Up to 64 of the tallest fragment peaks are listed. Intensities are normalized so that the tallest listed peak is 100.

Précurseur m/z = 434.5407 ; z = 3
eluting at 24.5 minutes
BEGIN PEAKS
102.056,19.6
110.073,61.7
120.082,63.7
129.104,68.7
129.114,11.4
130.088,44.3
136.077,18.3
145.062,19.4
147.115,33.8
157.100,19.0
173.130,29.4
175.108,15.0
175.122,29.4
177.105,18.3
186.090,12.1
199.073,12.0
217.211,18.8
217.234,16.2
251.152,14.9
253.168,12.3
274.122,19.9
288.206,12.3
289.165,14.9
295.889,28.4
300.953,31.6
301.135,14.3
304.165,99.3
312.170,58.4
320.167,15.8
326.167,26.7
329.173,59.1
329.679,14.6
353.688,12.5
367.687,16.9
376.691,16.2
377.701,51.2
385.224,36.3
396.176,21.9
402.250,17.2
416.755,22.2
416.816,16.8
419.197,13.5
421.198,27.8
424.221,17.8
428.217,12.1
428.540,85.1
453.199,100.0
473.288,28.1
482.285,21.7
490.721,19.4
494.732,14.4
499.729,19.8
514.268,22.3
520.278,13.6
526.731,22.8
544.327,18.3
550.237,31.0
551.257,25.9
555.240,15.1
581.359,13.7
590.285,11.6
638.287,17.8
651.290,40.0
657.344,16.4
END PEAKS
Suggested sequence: LRN[+0.9840]EHTMDER - 98%
Chemical formula: C51H84N18O20S; Monoisotopic mass: 1300.5830 Da; Share of listed intensity explained: 33%; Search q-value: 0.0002; Protein match: Small ribosomal subunit protein uS7 (rpsG, A0AB35G099); Residues: 110-119; Taxon: Leuconostoc gelidum; Order not shown by the fragments: L1-N3
Annotation:
immonium E 102.056
immonium H 110.073
immonium R 129.114
y1 175.122
b2-NH3 253.168
y2 304.165
b5 2+ 326.167
b6-H2O 2+ 367.687
b6 2+ 376.691
b3 385.224
y3 419.197
parent-H2O 3+ 428.540
b8-H2O 2+ 490.721
b8 2+ 499.729
b4 514.268
y4 550.237
b9-H2O 2+ 555.240
y5 651.290

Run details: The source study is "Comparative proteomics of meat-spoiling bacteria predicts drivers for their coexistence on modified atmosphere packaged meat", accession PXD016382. Recorded for this sample: material: bacterial cells; medium: meat simulation medium; time: exponential growth phase. Protein cleavage by trypsin. How were the spectra acquired? On Q Exactive HF-X, using HCD.